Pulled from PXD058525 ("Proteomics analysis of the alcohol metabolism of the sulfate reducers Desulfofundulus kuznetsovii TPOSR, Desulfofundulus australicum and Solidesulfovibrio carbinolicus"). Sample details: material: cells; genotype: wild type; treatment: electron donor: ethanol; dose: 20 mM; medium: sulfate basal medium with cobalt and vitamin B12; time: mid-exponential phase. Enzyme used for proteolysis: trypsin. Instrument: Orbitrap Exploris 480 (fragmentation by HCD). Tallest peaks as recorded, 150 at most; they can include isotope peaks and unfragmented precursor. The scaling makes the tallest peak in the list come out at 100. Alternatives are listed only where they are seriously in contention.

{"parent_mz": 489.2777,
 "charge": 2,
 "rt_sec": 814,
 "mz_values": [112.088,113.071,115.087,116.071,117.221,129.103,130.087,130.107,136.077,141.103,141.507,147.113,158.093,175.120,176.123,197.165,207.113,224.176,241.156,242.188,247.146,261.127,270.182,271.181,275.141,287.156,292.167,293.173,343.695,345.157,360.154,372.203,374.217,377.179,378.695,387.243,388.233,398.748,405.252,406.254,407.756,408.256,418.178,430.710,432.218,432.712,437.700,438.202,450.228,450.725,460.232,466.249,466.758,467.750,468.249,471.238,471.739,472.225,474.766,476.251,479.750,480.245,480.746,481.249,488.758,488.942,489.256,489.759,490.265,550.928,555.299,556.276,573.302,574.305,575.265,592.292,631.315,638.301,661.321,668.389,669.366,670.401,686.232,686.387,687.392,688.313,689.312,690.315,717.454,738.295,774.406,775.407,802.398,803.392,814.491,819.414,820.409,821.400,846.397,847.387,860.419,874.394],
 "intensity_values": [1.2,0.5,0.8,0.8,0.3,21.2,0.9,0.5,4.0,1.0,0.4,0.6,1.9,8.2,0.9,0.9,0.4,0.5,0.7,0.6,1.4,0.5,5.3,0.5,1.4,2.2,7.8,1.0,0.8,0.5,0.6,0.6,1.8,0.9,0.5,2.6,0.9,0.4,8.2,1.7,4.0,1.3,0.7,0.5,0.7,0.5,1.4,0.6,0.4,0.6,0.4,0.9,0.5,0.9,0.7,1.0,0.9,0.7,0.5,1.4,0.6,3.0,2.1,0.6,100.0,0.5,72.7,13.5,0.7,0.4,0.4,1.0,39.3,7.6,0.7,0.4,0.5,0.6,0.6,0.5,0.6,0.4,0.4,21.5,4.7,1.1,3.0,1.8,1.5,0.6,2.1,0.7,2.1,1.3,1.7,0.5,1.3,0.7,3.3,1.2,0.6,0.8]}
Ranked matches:
1) YKLPVSDR	99%
Modifications: none
Precursor mass error: +6.8 ppm
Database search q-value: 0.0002
Source protein: Beta sliding clamp (C3Y92_00010, A0A4P6HEX7)
Measured neutral mass: 976.541 Da
Peak assignments: y5 = 573.302; y6 = 686.387; b3 = 405.252; y1 = 175.120; b2 = 292.167; y5 isotope = 574.305; y6 isotope = 687.392; Y immonium = 136.077; b3-H2O = 387.243; y5++ = 287.156; y1-NH3 = 158.093; y7 = 814.491; b3 isotope = 406.254; y4 = 476.251; b2-NH3 = 275.141; R-NH3 immonium = 112.088; y5-NH3 = 556.276; b2 isotope = 293.173; y3 = 377.179; y1 isotope = 176.123; y6++ = 343.695; y3-NH3 = 360.154; y6-NH3 = 669.366; internal KL = 242.188; b6-H2O = 670.401